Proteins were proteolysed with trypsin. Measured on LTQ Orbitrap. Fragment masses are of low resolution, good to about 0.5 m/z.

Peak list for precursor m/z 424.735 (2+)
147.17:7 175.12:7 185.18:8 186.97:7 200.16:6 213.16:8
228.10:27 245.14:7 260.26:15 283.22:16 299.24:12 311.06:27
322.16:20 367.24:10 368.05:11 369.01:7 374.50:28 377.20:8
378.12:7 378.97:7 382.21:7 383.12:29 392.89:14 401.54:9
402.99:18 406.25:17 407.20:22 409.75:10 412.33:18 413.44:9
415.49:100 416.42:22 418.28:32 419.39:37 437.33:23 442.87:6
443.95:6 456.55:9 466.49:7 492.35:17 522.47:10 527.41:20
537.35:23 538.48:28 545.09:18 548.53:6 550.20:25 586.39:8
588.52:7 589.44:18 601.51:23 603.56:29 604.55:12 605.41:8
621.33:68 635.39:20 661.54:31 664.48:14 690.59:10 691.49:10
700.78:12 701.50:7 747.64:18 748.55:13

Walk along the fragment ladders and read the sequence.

The uncharged mass of the precursor at m/z 424.735 (2+) is 847.455 Da.

y ions read from the C-terminal end; the starting point is water plus a proton (19.018):
y1 175.12: +156.10 = R
y2 322.16: +147.04 = F
y3 437.33: +115.17 = D
y4 550.20: +112.87 = L/I
y5 621.33: +71.13 = A
From the final y ion to the full peptide (MH+): 227.13 = a gap consistent with A + R, or K/Q + V, or L/I + N

b series, read from the N-terminus, beginning at a proton (1.007):
b2 228.10: +227.09 = a gap consistent with A + R, or K/Q + V, or L/I + N
b3 299.24: +71.14 = A
b4 412.33: +113.09 = L/I
b5 527.41: +115.08 = D
From the end of the b ladder to the whole peptide (MH+, less water): 303.04 = a gap consistent with F + R, or M(+15.99) + R

What the steps support is <227.09>ALDFR; they leave the rest open. Any L could be I.

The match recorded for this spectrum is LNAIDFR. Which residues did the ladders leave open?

227.09 = LN (calculated 227.127)
The whole peptide comes to 847.455 Da, against 847.455 measured.

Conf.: 0.99
Peaks accounted for: p-H2O^2 at 415.49; y5 at 621.33; b2 at 228.10; y4 at 550.20; y3 at 437.33; y2 at 322.16; b5 at 527.41; b4 at 412.33; b3 at 299.24; y1 at 175.12; a2 at 200.16